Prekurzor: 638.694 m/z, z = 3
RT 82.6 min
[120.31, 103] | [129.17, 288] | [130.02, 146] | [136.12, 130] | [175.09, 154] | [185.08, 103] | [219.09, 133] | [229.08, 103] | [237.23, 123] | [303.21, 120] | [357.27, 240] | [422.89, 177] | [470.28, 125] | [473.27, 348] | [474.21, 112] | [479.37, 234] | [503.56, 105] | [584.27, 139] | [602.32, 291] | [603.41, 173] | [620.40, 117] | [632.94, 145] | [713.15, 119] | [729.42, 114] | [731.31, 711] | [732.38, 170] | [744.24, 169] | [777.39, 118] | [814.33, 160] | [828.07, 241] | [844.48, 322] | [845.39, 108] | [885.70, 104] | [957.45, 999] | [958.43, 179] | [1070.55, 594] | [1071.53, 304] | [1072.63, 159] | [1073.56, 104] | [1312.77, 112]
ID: SGDTVRLIDLLEEGLKR
Match probability: 0.99
Molecular formula: C82H144N24O28; Theoretical neutral mass: 1913.0582 Da; Cleavages seen: 10 of 16; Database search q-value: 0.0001; Precursor neutral mass: 1913.060 Da
Labelled peaks: 175.09 = y1, 237.23 = y4++, 303.21 = y2, 422.89 = y7++, 470.28 = b9-H2O++ or y8-H2O++, 473.27 = y4, 474.21 = y4 iso1, 479.37 = y8++ or b9++, 584.27 = y5-H2O or y10-H2O++, 602.32 = y5, 632.94 = p-H2O+++, 729.42 = b7, 731.31 = y6, 732.38 = y6 iso1, 777.39 = y13++, 828.07 = y14++, 844.48 = y7, 845.39 = y7 iso1, 885.70 = y15++, 957.45 = b9 or y8, 1070.55 = b10, 1071.53 = b10 iso1, 1312.77 = b12

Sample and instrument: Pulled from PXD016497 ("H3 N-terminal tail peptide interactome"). Source species: Xenopus laevis. The sample: material: egg extract; extract: biotinylated H3.3 N-terminal tail peptide pull-down, streptavidin beads. enzyme=trypsin. Acquisition: HCD on Orbitrap Fusion. The fragment scans are low resolution (about ±0.5 m/z).